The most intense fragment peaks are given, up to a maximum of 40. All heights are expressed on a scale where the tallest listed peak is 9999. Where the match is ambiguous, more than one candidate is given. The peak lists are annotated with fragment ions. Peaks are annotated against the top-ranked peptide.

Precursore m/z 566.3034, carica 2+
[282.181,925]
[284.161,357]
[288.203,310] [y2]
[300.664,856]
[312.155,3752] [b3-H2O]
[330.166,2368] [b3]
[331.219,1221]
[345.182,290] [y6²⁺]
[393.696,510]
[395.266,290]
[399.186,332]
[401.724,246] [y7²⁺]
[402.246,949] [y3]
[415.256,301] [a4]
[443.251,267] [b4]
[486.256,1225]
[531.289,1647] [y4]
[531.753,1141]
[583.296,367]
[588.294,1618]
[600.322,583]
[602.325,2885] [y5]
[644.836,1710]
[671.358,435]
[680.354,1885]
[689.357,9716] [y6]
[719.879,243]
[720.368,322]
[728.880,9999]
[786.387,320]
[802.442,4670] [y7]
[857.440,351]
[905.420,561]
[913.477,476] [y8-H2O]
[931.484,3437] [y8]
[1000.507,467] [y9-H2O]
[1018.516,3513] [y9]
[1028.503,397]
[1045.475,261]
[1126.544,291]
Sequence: LSELSAENLR (very strong)
Modifications: none
Formula: C47H82N14O18
Theoretical neutral mass: 1130.5932 Da
Explained intensity: 57%
Cleavages seen: 8 of 9
Source protein: D-alanine-D-alanine ligase family protein (MXAN_4097, Q1D4Z8)
Precursor neutral mass: 1130.592 Da
Order not fixed by the main ion series: L9-R10

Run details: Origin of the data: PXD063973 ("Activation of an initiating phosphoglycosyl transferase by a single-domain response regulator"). The sample was prepared from Myxococcus xanthus DK 1622. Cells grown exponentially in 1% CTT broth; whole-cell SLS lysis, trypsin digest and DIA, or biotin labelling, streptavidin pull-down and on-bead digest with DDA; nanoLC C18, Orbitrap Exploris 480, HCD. Experimental condition: strain: DK1622 background; material: cells. Protein cleavage by trypsin. Spectra were recorded on Orbitrap Exploris 480 using HCD fragmentation.